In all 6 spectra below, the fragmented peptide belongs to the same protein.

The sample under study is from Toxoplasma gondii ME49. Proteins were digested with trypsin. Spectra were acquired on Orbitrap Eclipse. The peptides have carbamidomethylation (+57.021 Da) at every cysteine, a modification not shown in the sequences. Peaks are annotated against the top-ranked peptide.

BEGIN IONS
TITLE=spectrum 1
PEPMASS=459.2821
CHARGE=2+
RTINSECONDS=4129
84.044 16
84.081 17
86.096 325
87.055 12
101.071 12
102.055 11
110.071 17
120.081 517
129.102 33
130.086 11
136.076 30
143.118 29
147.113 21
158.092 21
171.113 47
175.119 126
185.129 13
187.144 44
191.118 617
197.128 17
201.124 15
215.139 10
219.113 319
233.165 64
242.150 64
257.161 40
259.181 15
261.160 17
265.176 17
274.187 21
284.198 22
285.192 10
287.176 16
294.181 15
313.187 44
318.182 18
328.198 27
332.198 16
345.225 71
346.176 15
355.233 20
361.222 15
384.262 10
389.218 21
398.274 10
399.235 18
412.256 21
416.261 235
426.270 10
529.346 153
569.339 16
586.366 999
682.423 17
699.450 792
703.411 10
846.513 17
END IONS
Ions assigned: 175.119 -> y1, 274.187 -> y2, 345.225 -> y3, 416.261 -> y4, 529.346 -> y5, 265.176 -> y5^2, 586.366 -> y6, 699.450 -> y7, 846.513 -> y8, 219.113 -> b2, 332.198 -> b3, 389.218 -> b4, 158.092 -> y1-NH3, 257.161 -> y2-NH3, 328.198 -> y3-NH3, 399.235 -> y4-NH3, 569.339 -> y6-NH3, 682.423 -> y7-NH3, 191.118 -> a2, 361.222 -> a4, 143.118 -> int. LG-CO, 171.113 -> int. LG, 185.129 -> int. LA, 233.165 -> int. FL-CO, 242.150 -> int. GLA, 261.160 -> int. FL, 284.198 -> int. LGL, 313.187 -> int. GLAA, 318.182 -> int. FLG, 355.233 -> int. LGLA, 86.096 -> immonium L/I, 120.081 -> immonium F
Ranking:
1) AFLGLAAVR | 0.99

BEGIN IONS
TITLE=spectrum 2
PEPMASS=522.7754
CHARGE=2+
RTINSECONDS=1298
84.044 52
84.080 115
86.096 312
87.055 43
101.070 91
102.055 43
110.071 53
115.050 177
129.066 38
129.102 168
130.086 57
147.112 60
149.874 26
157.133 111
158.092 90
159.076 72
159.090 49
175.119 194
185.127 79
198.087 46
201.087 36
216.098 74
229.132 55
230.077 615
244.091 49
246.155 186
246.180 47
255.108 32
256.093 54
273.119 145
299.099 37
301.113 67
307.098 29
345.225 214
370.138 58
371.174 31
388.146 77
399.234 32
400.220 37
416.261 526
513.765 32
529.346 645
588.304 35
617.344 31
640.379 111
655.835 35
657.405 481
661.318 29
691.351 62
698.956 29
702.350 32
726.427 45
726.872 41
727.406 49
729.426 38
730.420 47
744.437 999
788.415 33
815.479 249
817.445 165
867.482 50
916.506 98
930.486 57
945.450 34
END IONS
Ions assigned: 175.119 -> y1, 246.155 -> y2, 345.225 -> y3, 416.261 -> y4, 529.346 -> y5, 657.405 -> y6, 744.437 -> y7, 815.479 -> y8, 115.050 -> b2, 230.077 -> b3, 301.113 -> b4, 388.146 -> b5, 158.092 -> y1-NH3, 229.132 -> y2-NH3, 399.234 -> y4-NH3, 640.379 -> y6-NH3, 726.427 -> y7-H2O, 727.406 -> y7-NH3, 370.138 -> b5-H2O, 87.055 -> a2, 273.119 -> a4, 513.765 -> precursor-H2O^2, 157.133 -> int. LA-CO, 159.076 -> int. AS, 185.127 -> int. LA, 198.087 -> int. SQ-H2O, 216.098 -> int. SQ, 244.091 -> int. GDA, 400.220 -> int. ASQL, 84.044 -> immonium Q-NH3, 86.096 -> immonium L/I, 101.070 -> immonium Q
Ranking:
1) GGDASQLAVAR | 0.99

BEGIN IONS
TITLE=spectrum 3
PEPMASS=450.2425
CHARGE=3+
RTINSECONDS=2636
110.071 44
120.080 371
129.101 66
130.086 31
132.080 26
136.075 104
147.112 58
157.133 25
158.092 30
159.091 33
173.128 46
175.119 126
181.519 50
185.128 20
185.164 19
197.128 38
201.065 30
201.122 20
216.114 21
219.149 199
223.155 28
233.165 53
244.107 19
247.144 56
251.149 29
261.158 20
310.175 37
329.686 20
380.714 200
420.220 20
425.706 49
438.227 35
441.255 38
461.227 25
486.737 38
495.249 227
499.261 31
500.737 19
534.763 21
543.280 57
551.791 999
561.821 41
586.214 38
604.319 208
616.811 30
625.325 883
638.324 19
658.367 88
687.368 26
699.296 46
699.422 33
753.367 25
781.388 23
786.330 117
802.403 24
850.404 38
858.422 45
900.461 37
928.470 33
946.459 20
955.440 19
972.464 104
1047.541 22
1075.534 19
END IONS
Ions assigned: 175.119 -> y1, 604.319 -> y5, 380.714 -> y6^2, 438.227 -> y7^2, 495.249 -> y8^2, 551.791 -> y9^2, 625.325 -> y10^2, 247.144 -> b2, 158.092 -> y1-NH3, 858.422 -> y7-NH3, 972.464 -> y8-NH3, 486.737 -> y8-NH3^2, 543.280 -> y9-NH3^2, 616.811 -> y10-NH3^2, 219.149 -> a2, 233.165 -> int. FL-CO, 261.158 -> int. FL, 499.261 -> int. LNDR, 120.080 -> immonium F
Ranking:
1) VFLNDRPANFR | 0.99

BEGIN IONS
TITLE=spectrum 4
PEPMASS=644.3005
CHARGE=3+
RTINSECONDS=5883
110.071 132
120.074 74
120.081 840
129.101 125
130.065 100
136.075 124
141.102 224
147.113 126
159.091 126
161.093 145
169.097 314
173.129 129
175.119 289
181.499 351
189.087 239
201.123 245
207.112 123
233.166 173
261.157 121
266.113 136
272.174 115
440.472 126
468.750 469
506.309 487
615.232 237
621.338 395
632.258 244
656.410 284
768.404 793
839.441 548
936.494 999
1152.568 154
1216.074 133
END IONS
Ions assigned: 175.119 -> y1, 506.309 -> y4, 621.338 -> y5, 768.404 -> y6, 839.441 -> y7, 936.494 -> y8, 468.750 -> y8^2, 1152.568 -> y10, 189.087 -> b2, 632.258 -> b6, 615.232 -> b6-NH3, 161.093 -> a2, 141.102 -> int. PA-CO, 169.097 -> int. PA, 120.081 -> immonium F
Ranking:
1) TSEENAFDTPAFDAFLR | 0.99

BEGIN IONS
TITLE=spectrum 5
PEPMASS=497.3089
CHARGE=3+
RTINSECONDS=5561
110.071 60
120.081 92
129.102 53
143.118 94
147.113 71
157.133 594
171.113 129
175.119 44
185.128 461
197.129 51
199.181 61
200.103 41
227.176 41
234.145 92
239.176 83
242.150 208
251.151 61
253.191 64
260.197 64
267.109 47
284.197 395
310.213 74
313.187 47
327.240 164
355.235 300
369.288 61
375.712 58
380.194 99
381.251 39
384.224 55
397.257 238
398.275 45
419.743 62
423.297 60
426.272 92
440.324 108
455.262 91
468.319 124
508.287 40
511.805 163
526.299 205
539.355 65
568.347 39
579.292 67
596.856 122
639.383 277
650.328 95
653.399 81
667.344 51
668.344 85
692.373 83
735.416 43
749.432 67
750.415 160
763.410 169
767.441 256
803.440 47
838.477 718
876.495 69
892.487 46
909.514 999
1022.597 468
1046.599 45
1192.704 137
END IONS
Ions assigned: 147.113 -> y1, 260.197 -> y2, 397.257 -> y3, 526.299 -> y4, 639.383 -> y5, 767.441 -> y6, 384.224 -> y6^2, 838.477 -> y7, 419.743 -> y7^2, 909.514 -> y8, 455.262 -> y8^2, 1022.597 -> y9, 511.805 -> y9^2, 568.347 -> y10^2, 1192.704 -> y11, 596.856 -> y11^2, 653.399 -> y12^2, 185.128 -> b2, 355.235 -> b4, 468.319 -> b5, 129.102 -> y1-H2O, 508.287 -> y4-H2O, 749.432 -> y6-H2O, 750.415 -> y6-NH3, 375.712 -> y6-NH3^2, 892.487 -> y8-NH3, 157.133 -> a2, 327.240 -> a4, 440.324 -> a5, 143.118 -> int. LG-CO, 171.113 -> int. LG, 199.181 -> int. LL-CO, 200.103 -> int. AQ, 227.176 -> int. LL, 242.150 -> int. QI, 251.151 -> int. HL, 267.109 -> int. EH, 284.197 -> int. LGL, 313.187 -> int. AQI, 380.194 -> int. IEH, 110.071 -> immonium H
Ranking:
1) LALGLLAAQIEHLK | 0.99

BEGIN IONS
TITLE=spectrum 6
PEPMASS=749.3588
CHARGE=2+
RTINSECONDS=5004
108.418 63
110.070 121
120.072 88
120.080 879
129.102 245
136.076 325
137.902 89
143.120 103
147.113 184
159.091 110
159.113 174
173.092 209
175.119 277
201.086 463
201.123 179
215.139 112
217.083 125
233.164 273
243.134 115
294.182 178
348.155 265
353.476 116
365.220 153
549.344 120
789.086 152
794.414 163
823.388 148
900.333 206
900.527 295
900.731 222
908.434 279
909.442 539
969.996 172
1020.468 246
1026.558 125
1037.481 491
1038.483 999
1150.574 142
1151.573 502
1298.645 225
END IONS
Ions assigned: 147.113 -> y1, 294.182 -> y2, 365.220 -> y3, 549.344 -> y5, 908.434 -> y8, 1037.481 -> y9, 1150.574 -> y10, 201.086 -> b2, 348.155 -> b3, 129.102 -> y1-H2O, 1020.468 -> y9-NH3, 173.092 -> a2, 120.080 -> immonium F
Ranking:
1) EAFLEDEDALAFK | 0.99

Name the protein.
Fms-interacting protein (TGME49_229750, S8GB77).

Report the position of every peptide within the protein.
AFLGLAAVR (391-399), GGDASQLAVAR (479-489), TSEENAFDTPAFDAFLR (624-640), EAFLEDEDALAFK (1185-1197), VFLNDRPANFR (1213-1223), LALGLLAAQIEHLK (1295-1308).

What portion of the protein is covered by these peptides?
The peptides cover 75 of the 1364 residues, i.e. 5%.